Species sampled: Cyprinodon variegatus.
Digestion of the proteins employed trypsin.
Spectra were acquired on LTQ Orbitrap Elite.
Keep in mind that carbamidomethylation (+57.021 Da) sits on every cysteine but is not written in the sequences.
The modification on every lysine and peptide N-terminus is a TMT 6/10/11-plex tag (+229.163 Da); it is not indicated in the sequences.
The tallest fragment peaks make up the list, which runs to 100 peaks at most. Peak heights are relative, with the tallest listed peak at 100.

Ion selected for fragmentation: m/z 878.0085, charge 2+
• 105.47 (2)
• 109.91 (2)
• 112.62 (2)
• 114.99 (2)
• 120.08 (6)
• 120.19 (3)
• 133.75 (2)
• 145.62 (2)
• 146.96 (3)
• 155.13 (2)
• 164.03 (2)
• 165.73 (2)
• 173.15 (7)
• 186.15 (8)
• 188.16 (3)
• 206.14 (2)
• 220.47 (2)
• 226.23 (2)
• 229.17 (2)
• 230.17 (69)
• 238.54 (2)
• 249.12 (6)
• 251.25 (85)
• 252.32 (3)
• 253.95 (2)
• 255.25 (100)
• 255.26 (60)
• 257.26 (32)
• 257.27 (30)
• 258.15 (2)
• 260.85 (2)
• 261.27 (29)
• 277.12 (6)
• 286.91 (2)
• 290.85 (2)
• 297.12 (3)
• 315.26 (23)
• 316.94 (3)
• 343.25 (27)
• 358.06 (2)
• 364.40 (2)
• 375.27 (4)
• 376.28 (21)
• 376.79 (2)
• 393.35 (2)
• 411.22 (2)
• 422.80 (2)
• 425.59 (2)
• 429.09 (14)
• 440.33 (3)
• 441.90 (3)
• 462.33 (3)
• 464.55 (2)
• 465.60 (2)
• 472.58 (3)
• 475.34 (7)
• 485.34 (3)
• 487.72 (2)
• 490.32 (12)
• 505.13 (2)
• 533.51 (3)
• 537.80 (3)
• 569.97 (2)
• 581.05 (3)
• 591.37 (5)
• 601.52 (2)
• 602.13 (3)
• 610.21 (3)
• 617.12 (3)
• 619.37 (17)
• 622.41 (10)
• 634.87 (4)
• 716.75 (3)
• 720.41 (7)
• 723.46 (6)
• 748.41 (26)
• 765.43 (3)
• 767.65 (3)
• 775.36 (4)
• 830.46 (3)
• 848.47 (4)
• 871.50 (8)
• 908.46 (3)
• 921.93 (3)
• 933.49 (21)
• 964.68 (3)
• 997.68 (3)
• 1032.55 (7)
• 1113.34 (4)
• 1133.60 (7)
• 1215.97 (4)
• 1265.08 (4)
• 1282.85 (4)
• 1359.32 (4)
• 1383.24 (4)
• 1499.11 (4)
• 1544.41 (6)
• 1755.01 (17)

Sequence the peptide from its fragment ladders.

Converting the precursor at m/z 878.0085 (2+) to neutral mass gives 1754.002 Da.

Here is the y series, read from the C-terminus and starting from water plus a proton (19.018):
y1 376.28: +357.26 = K(+229.16)
y2 475.34: +99.06 = V
y3 622.41: +147.07 = F
y4 723.46: +101.05 = T
Subtracting the last y ion from MH+: 1031.55 = a gap, not read here

b series, read from the N-terminus, beginning at a proton (1.007):
b1 343.25: +342.24 = L/I with the terminal +229.16
b2 490.32: +147.07 = F
b3 619.37: +129.05 = E
b4 748.41: +129.04 = E
b6 933.49: +185.08 = maybe A + N, or G + Q; order not shown
b7 1032.55: +99.06 = V
b8 1133.60: +101.05 = T
Last b ion to MH+ minus water: 603.40 = a gap, not read here

From these steps alone: LFEE[gap 185.08]VTFVK. Each L may be isoleucine.

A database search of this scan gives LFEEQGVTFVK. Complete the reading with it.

Gap 185.08 -> QG (185.080)
Its calculated mass is 1754.002 Da, and the precursor gives 1754.002.

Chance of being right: 0.99
Fragment ions: 120.08 immonium F, 230.17 tag ion, 258.15 int. GVT, 315.26 a1, 343.25 b1, 376.28 y1, 462.33 a2, 475.34 y2, 490.32 b2, 591.37 a3, 619.37 b3, 622.41 y3, 720.41 a4, 723.46 y4, 748.41 b4, 933.49 b6, 1032.55 b7, 1133.60 b8, 1755.01 parent